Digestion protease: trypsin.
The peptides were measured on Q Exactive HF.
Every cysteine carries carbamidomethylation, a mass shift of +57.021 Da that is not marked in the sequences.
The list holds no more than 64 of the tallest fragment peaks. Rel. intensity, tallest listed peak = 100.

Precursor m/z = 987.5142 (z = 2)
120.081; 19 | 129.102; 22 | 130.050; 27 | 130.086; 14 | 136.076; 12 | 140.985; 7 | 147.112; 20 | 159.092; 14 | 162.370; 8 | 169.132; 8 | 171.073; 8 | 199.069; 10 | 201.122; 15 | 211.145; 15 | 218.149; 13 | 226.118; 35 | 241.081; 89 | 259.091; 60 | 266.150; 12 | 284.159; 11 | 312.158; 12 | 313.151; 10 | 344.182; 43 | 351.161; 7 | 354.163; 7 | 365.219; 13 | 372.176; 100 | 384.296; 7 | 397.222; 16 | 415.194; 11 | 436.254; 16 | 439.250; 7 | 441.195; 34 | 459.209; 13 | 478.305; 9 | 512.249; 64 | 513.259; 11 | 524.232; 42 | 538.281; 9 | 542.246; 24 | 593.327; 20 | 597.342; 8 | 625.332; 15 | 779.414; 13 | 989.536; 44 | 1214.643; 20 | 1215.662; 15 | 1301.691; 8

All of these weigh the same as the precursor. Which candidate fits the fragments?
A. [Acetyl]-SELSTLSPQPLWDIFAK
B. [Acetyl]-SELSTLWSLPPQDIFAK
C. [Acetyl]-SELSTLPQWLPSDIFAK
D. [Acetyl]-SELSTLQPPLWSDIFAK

It is A, [Acetyl]-SELSTLSPQPLWDIFAK. Number of matched b and y ions: 13 for A, 10 for B, 10 for C and 10 for D.

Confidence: almost certain
Fragment ions: y1 at 147.112, y2 at 218.149, y3 at 365.219, y4 at 478.305, y5 at 593.327, y6 at 779.414, y8 at 989.536, y10 at 1214.643, y11 at 1301.691, b1 at 130.050, b2 at 259.091, b3 at 372.176, b4 at 459.209, y1-H2O at 129.102, y1-NH3 at 130.086, y2-NH3 at 201.122, b2-H2O at 241.081, b3-H2O at 354.163, b4-H2O at 441.195, b5-H2O at 542.246, a3 at 344.182, int. PL at 211.145, int. PQ at 226.118, int. SPQ at 313.151, int. PLW at 397.222, int. LWD at 415.194, int. PQPL at 436.254, int. PLWD at 512.249, int. PLWDI at 625.332, immonium F at 120.081, immonium W at 159.092